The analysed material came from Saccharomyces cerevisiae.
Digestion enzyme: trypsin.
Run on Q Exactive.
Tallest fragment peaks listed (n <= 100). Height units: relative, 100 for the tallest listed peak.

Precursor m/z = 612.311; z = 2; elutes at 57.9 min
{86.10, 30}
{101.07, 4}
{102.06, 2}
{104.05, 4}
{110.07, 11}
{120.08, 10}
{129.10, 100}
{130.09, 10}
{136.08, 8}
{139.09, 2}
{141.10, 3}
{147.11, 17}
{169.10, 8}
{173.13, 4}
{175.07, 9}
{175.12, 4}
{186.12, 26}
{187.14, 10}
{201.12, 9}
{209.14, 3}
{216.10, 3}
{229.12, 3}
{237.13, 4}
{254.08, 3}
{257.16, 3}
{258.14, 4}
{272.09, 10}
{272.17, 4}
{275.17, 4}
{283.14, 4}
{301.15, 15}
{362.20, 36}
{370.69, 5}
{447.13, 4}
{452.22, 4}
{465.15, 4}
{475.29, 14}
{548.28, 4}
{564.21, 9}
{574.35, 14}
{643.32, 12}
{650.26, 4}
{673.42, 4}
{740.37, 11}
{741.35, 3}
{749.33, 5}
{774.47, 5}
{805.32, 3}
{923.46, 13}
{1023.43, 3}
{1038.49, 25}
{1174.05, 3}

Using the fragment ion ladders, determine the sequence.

The precursor at m/z 612.311 with charge 2+ has a neutral mass of 1222.607 Da.

y series, read from the C-terminus, starting from water plus a proton (19.018):
y1 147.11: +128.09 = K
y2 275.17: +128.06 = Q
y3 362.20: +87.03 = S
y4 475.29: +113.09 = L/I
y5 574.35: +99.06 = V
y6 673.42: +99.07 = V
y7 774.47: +101.05 = T
y8 923.46: +148.99 = C(+45.99)
y9 1038.49: +115.03 = D
Step from the final y ion to the whole peptide (MH+): 185.12 = a gap that fits G + K (order open)

The b-ion series, read from the N-terminus, with a start of 1.007 (one proton):
b2 186.12: +185.11 = a gap that fits G + K (order open)
b3 301.15: +115.03 = D
b ion 650.26: +349.11 = residues left unassigned
b ion 749.33: +99.07 = V

So far the sequence reads <gap 185.11>DC(mmts)TVVLSQK, with masses in place of the unread parts. L = Leu or Ile.

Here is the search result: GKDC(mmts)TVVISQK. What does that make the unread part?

GK weighs 185.116, for the gap of 185.11.
Its calculated mass is 1222.605 Da, and the precursor gives 1222.607.

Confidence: 99%
Peak labels:
| m/z | ion |
|---|---|
| 147.11 | y1+ |
| 275.17 | y2+ |
| 362.20 | y3+ |
| 475.29 | y4+ |
| 574.35 | y5+ |
| 673.42 | y6+ |
| 774.47 | y7+ |
| 923.46 | y8+ |
| 1038.49 | y9+ |
| 186.12 | b2+ |
| 301.15 | b3+ |
| 650.26 | b6+ |
| 749.33 | b7+ |
| 129.10 | y1-H2O+ |
| 130.09 | y1-NH3+ |
| 257.16 | y2-H2O+ |
| 258.14 | y2-NH3+ |
| 169.10 | b2-NH3+ |
| 283.14 | b3-H2O+ |
| 173.13 | TV-CO internal |
| 201.12 | TV internal |
| 216.10 | SQ internal |
| 465.15 | DC(mmts)TV internal |
| 86.10 | Imm-L/I |
| 101.07 | Imm-Q |